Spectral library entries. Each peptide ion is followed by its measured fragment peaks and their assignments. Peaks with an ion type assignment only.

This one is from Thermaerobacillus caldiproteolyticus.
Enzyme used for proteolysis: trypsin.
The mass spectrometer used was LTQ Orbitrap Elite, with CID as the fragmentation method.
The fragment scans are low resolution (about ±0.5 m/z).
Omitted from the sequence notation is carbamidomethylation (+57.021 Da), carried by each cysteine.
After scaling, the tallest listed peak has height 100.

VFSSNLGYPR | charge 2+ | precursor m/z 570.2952
219.06 22 a2
247.06 20 b2
272.14 31 y2
403.18 6 b4-H2O
435.23 22 y3
436.20 6 y3+i
447.23 6 y8²⁺
492.22 47 y4
493.23 11 y4+i
511.76 31 y9-H2O²⁺
517.30 7 b5-H2O
520.98 14 y9²⁺
535.23 8 b5
561.45 100 precursor-H2O²⁺
605.38 14 y5
630.27 7 b6-H2O
631.28 12 b6-NH3
648.34 12 b6
688.32 9 b7-NH3
705.31 7 b7
719.44 13 y6
806.41 11 y7
850.43 8 b8-H2O
851.41 17 b8-NH3
852.35 7 b8-NH3+i
868.38 15 b8
869.38 5 b8+i
893.48 85 y8
894.49 33 y8+i
1022.50 7 y9-H2O
Posterior probability: 0.99

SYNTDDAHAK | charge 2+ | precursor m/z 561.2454
223.02 45 a2
250.98 18 b2
355.10 6 y3
426.12 8 y4
436.27 44 y8²⁺
466.25 8 b4
541.32 15 y5
552.41 100 precursor-H2O²⁺
581.36 5 b5
656.24 34 y6
657.23 8 y6+i
757.31 45 y7
758.31 17 y7+i
853.41 13 y8-H2O
854.38 15 y8-NH3
855.36 5 y8-NH3+i
871.42 80 y8
872.44 38 y8+i
904.38 7 b8
Posterior probability: 0.99